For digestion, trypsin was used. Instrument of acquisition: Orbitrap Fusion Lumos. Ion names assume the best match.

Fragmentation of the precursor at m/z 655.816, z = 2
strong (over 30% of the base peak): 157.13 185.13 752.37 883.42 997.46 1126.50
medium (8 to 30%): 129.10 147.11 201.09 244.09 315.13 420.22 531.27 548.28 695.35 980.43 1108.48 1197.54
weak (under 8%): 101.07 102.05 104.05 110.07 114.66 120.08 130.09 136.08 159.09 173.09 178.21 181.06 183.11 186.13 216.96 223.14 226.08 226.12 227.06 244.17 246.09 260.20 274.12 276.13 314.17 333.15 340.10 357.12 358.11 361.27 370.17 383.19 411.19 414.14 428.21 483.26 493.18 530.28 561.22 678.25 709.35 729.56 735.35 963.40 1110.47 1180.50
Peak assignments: y1 (147.11), y2 (260.20), y3 (420.22), y4 (548.28), y5 (695.35), y6 (752.37), y7 (883.42), y8 (997.46), y9 (1126.50), y10 (1197.54), b2 (185.13), b3 (314.17), b4 (428.21), y1-H2O (129.10), y1-NH3 (130.09), y4-H2O (530.28), y6-NH3 (735.35), y8-NH3 (980.43), y9-H2O (1108.48), y10-NH3 (1180.50), b4-NH3 (411.19), a2 (157.13), internal-AE-CO (173.09), internal-AE (201.09), internal-EN-H2O (226.08), internal-EN (244.09), internal-C(+57.02)L (274.12), internal-FQ (276.13), internal-AEN (315.13), internal-GFQ (333.15), internal-GFQC(+57.02) (493.18), imm(Q) (101.07), imm(E) (102.05), imm(M) (104.05), imm(F) (120.08)
Sequence: IAENMGFQC(+57.02)LK
Posterior probability: 99%
Next best: -
Share of listed intensity explained: 83%; Cleavages seen: 10 of 10